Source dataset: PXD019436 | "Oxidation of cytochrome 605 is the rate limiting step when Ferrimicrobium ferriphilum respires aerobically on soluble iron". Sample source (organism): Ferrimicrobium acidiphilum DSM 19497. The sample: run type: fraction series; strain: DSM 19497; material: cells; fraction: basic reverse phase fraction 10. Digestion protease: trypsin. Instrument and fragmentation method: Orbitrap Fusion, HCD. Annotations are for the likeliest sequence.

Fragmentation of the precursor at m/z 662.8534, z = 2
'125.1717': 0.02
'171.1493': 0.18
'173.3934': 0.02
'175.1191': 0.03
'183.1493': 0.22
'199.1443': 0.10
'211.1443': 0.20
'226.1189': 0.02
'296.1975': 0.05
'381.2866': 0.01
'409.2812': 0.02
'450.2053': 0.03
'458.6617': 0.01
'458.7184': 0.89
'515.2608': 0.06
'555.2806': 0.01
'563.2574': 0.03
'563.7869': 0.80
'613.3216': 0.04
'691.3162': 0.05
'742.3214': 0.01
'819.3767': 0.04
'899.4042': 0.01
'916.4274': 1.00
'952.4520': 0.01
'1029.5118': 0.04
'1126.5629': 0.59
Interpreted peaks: 175.1191 is y1 +R; 563.2574 is y4 +SWD; 691.3162 is y5 +Q; 819.3767 is y6 +Q; 916.4274 is y7 +P; 458.7184 is y7^2; 1029.5118 is y8 +L; 515.2608 is y8^2; 1126.5629 is y9 +P; 563.7869 is y9^2; 613.3216 is y10^2 +V; 199.1443 is b2 +VV; 296.1975 is b3 +P; 409.2812 is b4 +L; 899.4042 is y7-NH3; 450.2053 is y7-NH3^2; 171.1493 is a2; 381.2866 is a4; 183.1493 is internal-PL-CO; 211.1443 is internal-PL; 226.1189 is internal-PQ; 742.3214 is internal-PQQSWD
Putative peptide: VVPLPQQSWDR [near certain]
Modifications: none | Formula: C60H93N17O17 | Calculated mass: 1323.6935 Da | Error: -1.0 ppm | Share of listed intensity explained: 98% | Bonds covered: 8 of 10 | Protein's organism: Ferrimicrobium acidiphilum | Neutral mass: 1323.692 Da | Stretches of unproven order: S8-D10